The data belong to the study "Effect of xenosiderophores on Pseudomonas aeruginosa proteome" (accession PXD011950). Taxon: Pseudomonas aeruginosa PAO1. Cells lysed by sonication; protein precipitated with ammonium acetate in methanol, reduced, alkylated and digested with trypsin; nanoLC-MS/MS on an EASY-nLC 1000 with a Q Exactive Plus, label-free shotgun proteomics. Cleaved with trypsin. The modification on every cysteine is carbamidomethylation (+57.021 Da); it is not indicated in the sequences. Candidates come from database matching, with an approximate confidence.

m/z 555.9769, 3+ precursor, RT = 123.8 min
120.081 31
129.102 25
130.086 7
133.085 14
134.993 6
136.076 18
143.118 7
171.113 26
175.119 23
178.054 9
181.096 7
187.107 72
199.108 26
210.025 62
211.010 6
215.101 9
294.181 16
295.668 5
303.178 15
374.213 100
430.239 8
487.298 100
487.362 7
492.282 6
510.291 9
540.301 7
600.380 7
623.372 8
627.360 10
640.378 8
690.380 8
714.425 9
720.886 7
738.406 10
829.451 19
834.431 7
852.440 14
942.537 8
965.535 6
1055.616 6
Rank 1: DVPTPTILDNLIAAGR, high, 99%
Calculated mass: 1664.9097 Da | Error: -0.5 ppm | Share of listed intensity explained: 61% | Backbone bonds with an ion: 11 of 15 | Organism: Pseudomonas aeruginosa | Measured neutral mass: 1664.909 Da | Order taken from the database: D1-V2, P3-T4, P5-T6, A14-G15
Peak identities: internal PT-CO = 171.113, y1 = 175.119, internal PT-H2O = 181.096, a2 = 187.107, internal PT = 199.108, b2 = 215.101, y3 = 303.178, y4 = 374.213, y5 = 487.298, internal PTPTI = 510.291, internal PTILD = 540.301, y6 = 600.380, internal PTPTIL = 623.372, y12²⁺ = 627.360, y7 = 714.425, y8 = 829.451, y9 = 942.537, y10 = 1055.616